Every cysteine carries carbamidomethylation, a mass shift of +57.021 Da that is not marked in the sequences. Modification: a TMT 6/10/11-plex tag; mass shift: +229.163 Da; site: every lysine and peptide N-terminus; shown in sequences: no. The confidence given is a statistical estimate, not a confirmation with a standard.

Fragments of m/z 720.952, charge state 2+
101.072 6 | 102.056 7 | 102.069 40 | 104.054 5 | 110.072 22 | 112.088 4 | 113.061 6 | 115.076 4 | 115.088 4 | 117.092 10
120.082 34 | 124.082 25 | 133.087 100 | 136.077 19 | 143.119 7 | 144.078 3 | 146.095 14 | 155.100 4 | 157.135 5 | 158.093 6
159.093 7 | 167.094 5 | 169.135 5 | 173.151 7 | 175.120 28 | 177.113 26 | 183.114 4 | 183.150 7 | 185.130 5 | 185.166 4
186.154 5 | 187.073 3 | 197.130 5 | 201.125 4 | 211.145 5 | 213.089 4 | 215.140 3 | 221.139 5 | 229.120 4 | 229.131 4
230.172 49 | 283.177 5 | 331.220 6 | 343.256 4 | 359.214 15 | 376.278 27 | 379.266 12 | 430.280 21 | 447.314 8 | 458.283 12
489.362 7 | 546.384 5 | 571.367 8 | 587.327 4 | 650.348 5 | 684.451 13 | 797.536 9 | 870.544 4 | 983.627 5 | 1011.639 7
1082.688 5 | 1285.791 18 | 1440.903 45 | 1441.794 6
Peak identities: 175.120 y(1) +R | 430.280 y(4) +ALA | 870.544 y(8) | 983.627 y(9) +L | 1082.688 y(10) +V | 359.214 b(1) +E | 458.283 b(2) +V | 571.367 b(3) +L | 684.451 b(4) +L | 797.536 b(5) +L | 1011.639 b(7) +VD | 158.093 y(1)-NH3 | 229.131 y(2)-NH3 | 331.220 a(1) | 1440.903 parent | 102.056 imm. E | 112.088 imm. R-NH3 | 230.172 whole tag
Top hit: EVLLLVDALAR
Certainty: confident
Mods: only the fixed ones
Theoretical neutral mass: 1439.8915 Da
Share of listed intensity explained: 32%
Cleavages seen: 7 of 10
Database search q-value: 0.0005
Protein match: Transcription termination/antitermination protein NusA (nusA, Q0K9B8)
Protein positions: 4-14
Species: Cupriavidus necator

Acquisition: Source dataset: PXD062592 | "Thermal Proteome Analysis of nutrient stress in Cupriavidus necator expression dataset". The analysed material came from Cupriavidus necator H16. The digest was prepared with trypsin. Acquisition instrument: Q Exactive. Where isotope peaks gave a fragment's charge, it was converted to its singly charged m/z.